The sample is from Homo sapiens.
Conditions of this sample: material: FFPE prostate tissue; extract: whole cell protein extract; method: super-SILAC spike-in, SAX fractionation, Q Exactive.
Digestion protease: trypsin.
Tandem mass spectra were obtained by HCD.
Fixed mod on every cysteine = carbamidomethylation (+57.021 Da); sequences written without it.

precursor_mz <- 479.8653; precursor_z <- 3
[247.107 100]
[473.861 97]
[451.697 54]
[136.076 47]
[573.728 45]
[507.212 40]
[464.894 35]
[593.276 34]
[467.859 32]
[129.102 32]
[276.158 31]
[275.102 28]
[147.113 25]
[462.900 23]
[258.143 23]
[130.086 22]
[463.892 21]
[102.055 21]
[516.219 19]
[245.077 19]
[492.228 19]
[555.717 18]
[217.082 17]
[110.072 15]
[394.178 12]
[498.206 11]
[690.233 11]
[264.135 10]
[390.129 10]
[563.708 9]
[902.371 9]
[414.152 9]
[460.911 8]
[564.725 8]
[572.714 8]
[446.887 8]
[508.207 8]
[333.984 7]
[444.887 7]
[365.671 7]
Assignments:
ion	m/z
y1 +K	147.113
y2 +E	276.158
y4 +SE	492.228
y5 +T	593.276
y6^2 +H	365.671
y7^2 +G	394.178
y8 +D	902.371
y8^2	451.697
y9^2 +E	516.219
y10^2 +D	573.728
y1-H2O	129.102
y1-NH3	130.086
y2-H2O	258.143
y9-H2O^2	507.212
y10-H2O^2	564.725
b2-NH3	275.102
b3-NH3	390.129
b6-H2O	690.233
b7-H2O^2	414.152
b10-H2O^2	572.714
a2	264.135
prec-H2O^3	473.861
internal-SE	217.082
internal-DE	245.077
imm E	102.055
imm H	110.072
imm Y	136.076
Assignment: QYDEDGHTSEEK
Match confidence: firm
Modified residues: none; Theoretical neutral mass: 1436.5692 Da; Explained intensity: 70%; Bonds covered: 9 of 11; Organism: Homo sapiens; Residues the ladder does not order: Q1-Y2, S9-E10